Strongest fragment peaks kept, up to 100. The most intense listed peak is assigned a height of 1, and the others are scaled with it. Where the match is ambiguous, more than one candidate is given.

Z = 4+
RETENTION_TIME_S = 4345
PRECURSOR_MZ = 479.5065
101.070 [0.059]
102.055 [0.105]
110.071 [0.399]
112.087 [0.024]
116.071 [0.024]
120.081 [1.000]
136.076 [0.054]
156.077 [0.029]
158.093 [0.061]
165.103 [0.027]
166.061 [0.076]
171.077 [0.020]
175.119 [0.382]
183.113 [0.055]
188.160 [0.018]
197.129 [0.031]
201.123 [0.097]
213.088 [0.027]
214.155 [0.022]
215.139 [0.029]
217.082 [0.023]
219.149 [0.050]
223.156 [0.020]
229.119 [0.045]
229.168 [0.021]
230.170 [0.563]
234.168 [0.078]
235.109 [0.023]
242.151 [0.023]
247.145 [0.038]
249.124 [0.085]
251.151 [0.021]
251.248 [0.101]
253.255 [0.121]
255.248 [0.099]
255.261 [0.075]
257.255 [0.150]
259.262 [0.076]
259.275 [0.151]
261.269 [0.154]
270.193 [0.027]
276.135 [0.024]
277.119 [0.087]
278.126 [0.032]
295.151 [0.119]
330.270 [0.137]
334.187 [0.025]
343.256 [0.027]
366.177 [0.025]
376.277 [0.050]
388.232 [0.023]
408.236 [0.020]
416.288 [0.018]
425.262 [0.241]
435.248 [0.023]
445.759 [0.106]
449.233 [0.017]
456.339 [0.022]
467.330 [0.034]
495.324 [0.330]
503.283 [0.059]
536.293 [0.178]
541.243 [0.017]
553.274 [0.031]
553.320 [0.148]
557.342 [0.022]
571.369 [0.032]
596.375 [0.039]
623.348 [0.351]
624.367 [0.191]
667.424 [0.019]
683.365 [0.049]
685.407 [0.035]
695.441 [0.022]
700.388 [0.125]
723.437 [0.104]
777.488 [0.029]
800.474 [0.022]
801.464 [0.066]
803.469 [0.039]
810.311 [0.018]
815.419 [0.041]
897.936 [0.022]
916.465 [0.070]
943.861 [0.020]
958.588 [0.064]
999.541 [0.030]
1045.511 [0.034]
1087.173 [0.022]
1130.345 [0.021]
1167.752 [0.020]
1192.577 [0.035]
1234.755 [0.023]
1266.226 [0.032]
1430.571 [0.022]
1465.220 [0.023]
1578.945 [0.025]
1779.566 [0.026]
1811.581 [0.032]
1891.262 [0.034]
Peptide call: [+229.1629]-KHEVFETDFQIHR 0.85; else K[+229.1629]HEVFETDFQIHR 0.10
Modified residues: a TMT 6/10/11-plex tag on the N-terminus | Molecular formula: C84[13C]4H132N23[15N]O24 | Monoisotopic mass: 1913.9951 Da | Mass error: +0.9 ppm | Backbone bonds with an ion: 10 of 12 | From protein: Spectrin alpha (MGAL_10B045158, A0A8B6D810) | Protein positions: 1868-1880 | Protein's organism: Mytilus galloprovincialis | Neutral mass: 1913.997 Da | Order not shown by the fragments: K1-H2, I11-H12
Peak labels (best match): 120.081: F immonium, 230.170: intact tag, 110.071: H immonium, 175.119: y1, 495.324: b2, 425.262: y3, 624.367: b3, 536.293: y4-NH3, 553.320: y4, 330.270: a1, 700.388: y5, 295.151: y2-NH3, 102.055: E immonium, 723.437: b4, 201.123: int. EV-CO, 277.119: int. FE, 249.124: int. FE-CO, 916.465: y7, 158.093: y1-NH3, 101.070: Q immonium, 219.149: int. VF-CO, 683.365: y5-NH3, 229.119: int. EV, 815.419: y6, 596.375: a3, 247.145: int. VF, 1192.577: y9, 467.330: a2, 1045.511: y8, 999.541: b6, 366.177: int. HEV, 276.135: int. FQ, 112.087: R-NH3 immonium, 217.082: int. TD, 242.151: int. QI, 214.155: int. QI-CO, 695.441: a4, 251.151: int. IH, 223.156: int. IH-CO, 408.236: y3-NH3

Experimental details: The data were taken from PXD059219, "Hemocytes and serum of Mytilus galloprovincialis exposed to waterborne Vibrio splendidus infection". Organism: Mytilus galloprovincialis. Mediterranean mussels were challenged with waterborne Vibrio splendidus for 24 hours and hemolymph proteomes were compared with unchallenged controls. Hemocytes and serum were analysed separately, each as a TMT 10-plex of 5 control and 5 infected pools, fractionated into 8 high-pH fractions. Conditions of this sample: run type: fraction series; material: hemocytes; tmt mix: 5 control and 5 Vibrio splendidus infected pools; fraction: high pH fraction 4. The protein sample was treated with trypsin for digestion. What were the spectra measured on? LTQ Orbitrap Elite.